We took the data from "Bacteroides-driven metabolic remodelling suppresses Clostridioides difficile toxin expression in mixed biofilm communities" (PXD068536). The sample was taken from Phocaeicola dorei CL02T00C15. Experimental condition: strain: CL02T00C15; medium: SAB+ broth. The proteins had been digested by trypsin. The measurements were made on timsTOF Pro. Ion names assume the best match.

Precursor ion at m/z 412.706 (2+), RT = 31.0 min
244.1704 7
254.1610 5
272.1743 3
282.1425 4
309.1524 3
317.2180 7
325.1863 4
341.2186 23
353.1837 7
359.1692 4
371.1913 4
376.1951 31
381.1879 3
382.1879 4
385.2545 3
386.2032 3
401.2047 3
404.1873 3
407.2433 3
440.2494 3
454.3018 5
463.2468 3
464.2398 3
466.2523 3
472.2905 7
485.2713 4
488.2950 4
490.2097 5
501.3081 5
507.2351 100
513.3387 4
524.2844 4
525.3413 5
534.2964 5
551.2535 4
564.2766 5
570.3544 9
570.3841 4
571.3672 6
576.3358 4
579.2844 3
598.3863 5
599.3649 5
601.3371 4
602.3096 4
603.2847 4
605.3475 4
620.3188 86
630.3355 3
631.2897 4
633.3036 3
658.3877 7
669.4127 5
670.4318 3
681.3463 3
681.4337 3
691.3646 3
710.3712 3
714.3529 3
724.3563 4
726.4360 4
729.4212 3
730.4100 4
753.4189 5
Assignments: 359.1692 (y3-NH3), 376.1951 (y3), 404.1873 (precursor-NH3++), 490.2097 (y4-NH3), 507.2351 (y4), 602.3096 (y5-H2O), 603.2847 (y5-NH3), 620.3188 (y5)
Best hit: GFIMSNR
Reliability: 85%
Runners-up: anything else (15%)
Modifications: none; Theoretical neutral mass: 823.4011 Da; Share of listed intensity explained: 48%; Cleavages seen: 3 of 6; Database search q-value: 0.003; Measured neutral mass: 823.397 Da; Order not shown by the fragments: G1-F2, S5-R7